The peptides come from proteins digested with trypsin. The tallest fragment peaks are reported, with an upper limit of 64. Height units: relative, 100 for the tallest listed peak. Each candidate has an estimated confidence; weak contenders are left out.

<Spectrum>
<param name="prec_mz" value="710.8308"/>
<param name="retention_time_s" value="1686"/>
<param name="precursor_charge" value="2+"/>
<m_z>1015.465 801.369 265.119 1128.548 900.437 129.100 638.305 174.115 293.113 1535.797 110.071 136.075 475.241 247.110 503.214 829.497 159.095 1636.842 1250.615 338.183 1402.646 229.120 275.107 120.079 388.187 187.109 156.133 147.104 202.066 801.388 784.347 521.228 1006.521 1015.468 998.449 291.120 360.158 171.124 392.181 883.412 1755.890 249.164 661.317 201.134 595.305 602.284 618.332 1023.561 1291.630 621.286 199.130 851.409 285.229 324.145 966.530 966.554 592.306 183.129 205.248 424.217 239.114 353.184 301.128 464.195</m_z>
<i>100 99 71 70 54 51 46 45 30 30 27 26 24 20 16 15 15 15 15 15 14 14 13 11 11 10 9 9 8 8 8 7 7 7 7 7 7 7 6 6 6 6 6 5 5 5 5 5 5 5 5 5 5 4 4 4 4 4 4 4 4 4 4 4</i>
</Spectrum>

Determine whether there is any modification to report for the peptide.
No modifications to list.

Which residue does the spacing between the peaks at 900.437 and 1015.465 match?
Gap 115.028: aspartate (D), residue mass 115.027.

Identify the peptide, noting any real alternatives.
EYLDVYYHYR
How sure: 99%
Other contenders: none found

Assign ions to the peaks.
y_2 at 338.183 | y_3 at 475.241 | y_4 at 638.305 | y_5 at 801.369 | y_6 at 900.437 | y_7 at 1015.465 | y_8 at 1128.548 | b_2 at 293.113 | b_4 at 521.228 | y_5-NH3 at 784.347 | y_6-NH3 at 883.412 | b_3-H2O at 388.187 | b_4-H2O at 503.214 | b_5-H2O at 602.284 | a_2 at 265.119 | int(LD) at 229.120 | int(YH) at 301.128 | int(YLD) at 392.181 | int(YYH) at 464.195 | imm. H at 110.071 | imm. Y at 136.075

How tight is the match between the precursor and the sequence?
m/z calculated: 710.8302. Resulting error: +0.8 ppm.